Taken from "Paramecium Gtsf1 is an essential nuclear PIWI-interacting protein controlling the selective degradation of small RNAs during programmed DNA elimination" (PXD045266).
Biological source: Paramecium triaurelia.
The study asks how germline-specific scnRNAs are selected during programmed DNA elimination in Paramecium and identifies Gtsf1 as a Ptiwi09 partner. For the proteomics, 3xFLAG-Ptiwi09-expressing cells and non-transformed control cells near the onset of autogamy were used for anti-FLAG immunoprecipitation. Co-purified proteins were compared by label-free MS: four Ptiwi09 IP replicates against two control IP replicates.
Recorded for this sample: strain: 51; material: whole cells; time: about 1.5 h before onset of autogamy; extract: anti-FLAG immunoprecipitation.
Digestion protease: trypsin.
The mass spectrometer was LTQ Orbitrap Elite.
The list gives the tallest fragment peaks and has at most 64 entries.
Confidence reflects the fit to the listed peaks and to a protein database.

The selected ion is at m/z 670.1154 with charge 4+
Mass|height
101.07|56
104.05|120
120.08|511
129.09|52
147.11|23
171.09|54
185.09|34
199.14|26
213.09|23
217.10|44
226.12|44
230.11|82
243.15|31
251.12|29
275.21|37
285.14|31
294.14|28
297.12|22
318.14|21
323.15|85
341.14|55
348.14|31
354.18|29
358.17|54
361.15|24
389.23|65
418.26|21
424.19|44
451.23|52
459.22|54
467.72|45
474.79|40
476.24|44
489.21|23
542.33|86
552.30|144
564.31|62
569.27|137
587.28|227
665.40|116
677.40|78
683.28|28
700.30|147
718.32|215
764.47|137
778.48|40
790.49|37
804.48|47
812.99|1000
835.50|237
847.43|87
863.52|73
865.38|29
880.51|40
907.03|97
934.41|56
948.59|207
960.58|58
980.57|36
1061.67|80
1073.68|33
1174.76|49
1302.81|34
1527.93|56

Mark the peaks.
m/z 147.11: y1 +K
m/z 275.21: y2 +K
m/z 665.40: y5 +IYN
m/z 778.48: y6 +I
m/z 835.50: y7 +G
m/z 418.26: y7++
m/z 948.59: y8 +L
m/z 474.79: y8++
m/z 1061.67: y9 +I
m/z 1174.76: y10 +L
m/z 1302.81: y11 +Q
m/z 1527.93: y13 +PQ
m/z 764.47: y13++
m/z 812.99: y14++ +P
m/z 542.33: y14+++
m/z 863.52: y15++ +T
m/z 907.03: y16++ +S
m/z 980.57: y17++ +F
m/z 230.11: b2 +QT
m/z 358.17: b3 +Q
m/z 459.22: b4 +T
m/z 587.28: b5 +Q
m/z 718.32: b6 +M
m/z 804.48: y14-NH3++
m/z 213.09: b2-NH3
m/z 341.14: b3-NH3
m/z 569.27: b5-H2O
m/z 700.30: b6-H2O
m/z 934.41: b8-H2O
m/z 101.07: a1
m/z 226.12: int. PQ
m/z 243.15: int. NK
m/z 354.18: int. PQQ
m/z 361.15: int. TQM
m/z 451.23: int. PPQQ
m/z 489.21: int. QTQM
m/z 564.31: int. PPQQL
m/z 677.40: int. PPQQLI
m/z 104.05: M immonium
m/z 120.08: F immonium

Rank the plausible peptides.
QTQTQMFSTPPQQLILGIIYNKK [very strong]

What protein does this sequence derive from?
Uncharacterized protein (POCTA_138.1.T0710179, A0A8S1VPL6, Paramecium octaurelia), residues 377 to 399 (not unique: other genes encoding it, 1).

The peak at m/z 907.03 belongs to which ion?
The signal at m/z 907.03 is annotated y16++: the last 16 residues (STPPQQLILGIIYNKK), charge 2+.

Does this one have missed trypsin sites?
Missed cleavage count: 1; located after K22.